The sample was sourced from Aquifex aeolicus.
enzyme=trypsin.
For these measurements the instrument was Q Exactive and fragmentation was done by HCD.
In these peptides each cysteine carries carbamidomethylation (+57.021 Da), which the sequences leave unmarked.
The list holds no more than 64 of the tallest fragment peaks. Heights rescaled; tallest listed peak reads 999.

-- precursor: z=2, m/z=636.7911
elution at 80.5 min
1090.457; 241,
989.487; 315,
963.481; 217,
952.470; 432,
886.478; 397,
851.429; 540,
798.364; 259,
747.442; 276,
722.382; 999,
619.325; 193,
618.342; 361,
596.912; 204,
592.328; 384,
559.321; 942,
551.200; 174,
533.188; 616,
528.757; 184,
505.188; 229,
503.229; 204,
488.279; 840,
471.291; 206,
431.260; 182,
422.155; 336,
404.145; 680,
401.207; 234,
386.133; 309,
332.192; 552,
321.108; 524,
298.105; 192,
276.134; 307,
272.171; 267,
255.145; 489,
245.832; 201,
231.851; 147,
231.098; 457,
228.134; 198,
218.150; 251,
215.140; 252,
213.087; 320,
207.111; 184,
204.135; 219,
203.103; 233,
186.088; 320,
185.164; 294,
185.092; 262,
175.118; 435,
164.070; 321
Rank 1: (fo)-YETEYAGVNAK
Match confidence: fairly confident
Modified residues: formylation on the N-terminus | Chemical formula: C56H81N13O21 | Calculated mass: 1271.5670 Da | Share of listed intensity explained: 54% | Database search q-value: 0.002 | Protein: Pyruvate carboxylase c-terminal domain (pycA, O67484) | Residues: 305-315 | Organism: Aquifex aeolicus | Measured neutral mass: 1271.568 Da
What each peak is:
1090.457; 241 [unassigned],
989.487; 315 [unassigned],
963.481; 217 [unassigned],
952.470; 432 [y9],
886.478; 397 [unassigned],
851.429; 540 [y8],
798.364; 259 [unassigned],
747.442; 276 [unassigned],
722.382; 999 [y7],
619.325; 193 [unassigned],
618.342; 361 [unassigned],
596.912; 204 [unassigned],
592.328; 384 [unassigned],
559.321; 942 [y6],
551.200; 174 [b4],
533.188; 616 [b4-H2O],
528.757; 184 [unassigned],
505.188; 229 [unassigned],
503.229; 204 [unassigned],
488.279; 840 [y5],
471.291; 206 [unassigned],
431.260; 182 [y4],
422.155; 336 [b3],
404.145; 680 [b3-H2O],
401.207; 234 [unassigned],
386.133; 309 [unassigned],
332.192; 552 [y3],
321.108; 524 [b2],
298.105; 192 [unassigned],
276.134; 307 [unassigned],
272.171; 267 [unassigned],
255.145; 489 [unassigned],
245.832; 201 [unassigned],
231.851; 147 [unassigned],
231.098; 457 [ET internal],
228.134; 198 [AGV internal],
218.150; 251 [y2],
215.140; 252 [unassigned],
213.087; 320 [ET-H2O internal],
207.111; 184 [unassigned],
204.135; 219 [unassigned],
203.103; 233 [ET-CO internal],
186.088; 320 [NA internal],
185.164; 294 [unassigned],
185.092; 262 [unassigned],
175.118; 435 [unassigned],
164.070; 321 [a1]